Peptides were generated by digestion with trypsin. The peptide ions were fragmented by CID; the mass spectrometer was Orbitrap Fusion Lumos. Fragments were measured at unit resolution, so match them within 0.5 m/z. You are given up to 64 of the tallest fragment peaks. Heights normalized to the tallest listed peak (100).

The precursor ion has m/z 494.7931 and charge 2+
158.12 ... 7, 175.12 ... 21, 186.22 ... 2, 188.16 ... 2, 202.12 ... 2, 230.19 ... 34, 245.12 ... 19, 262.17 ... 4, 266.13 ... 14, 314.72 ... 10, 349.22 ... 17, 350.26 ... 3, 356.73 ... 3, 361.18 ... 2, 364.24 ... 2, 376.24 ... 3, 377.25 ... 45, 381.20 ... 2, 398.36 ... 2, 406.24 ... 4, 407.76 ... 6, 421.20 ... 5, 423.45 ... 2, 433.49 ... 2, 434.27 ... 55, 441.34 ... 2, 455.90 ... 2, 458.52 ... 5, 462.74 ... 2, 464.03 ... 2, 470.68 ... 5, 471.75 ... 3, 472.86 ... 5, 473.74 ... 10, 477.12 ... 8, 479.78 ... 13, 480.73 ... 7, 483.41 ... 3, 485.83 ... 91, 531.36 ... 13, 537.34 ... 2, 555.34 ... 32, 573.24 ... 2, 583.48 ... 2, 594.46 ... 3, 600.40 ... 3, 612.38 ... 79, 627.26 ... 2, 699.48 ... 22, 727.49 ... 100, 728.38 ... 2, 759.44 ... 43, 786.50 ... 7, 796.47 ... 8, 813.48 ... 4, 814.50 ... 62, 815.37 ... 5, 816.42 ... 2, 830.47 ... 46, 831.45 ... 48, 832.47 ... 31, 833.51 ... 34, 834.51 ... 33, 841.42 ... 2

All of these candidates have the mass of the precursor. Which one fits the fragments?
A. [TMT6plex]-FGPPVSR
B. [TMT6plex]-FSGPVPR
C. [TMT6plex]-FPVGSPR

The answer is A. How many b and y ions match? 11 for A, 5 for B and 5 for C.

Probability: 99%
Marked peaks: y1 (175.12) | y2 (262.17) | y3 (361.18) | y5 (555.34) | y6 (612.38) | b1 (377.25) | b2 (434.27) | b3 (531.36) | b5 (727.49) | b6 (814.50) | y1-17 (158.12) | y2-17 (245.12) | y4-17 (441.34) | y5-18 (537.34) | b6-18 (796.47) | a1 (349.22) | a2 (406.24) | a4 (600.40) | a5 (699.48) | a6 (786.50) | prec-18^2 (485.83) | b5 M+1 (728.38) | b6 M+1 (815.37)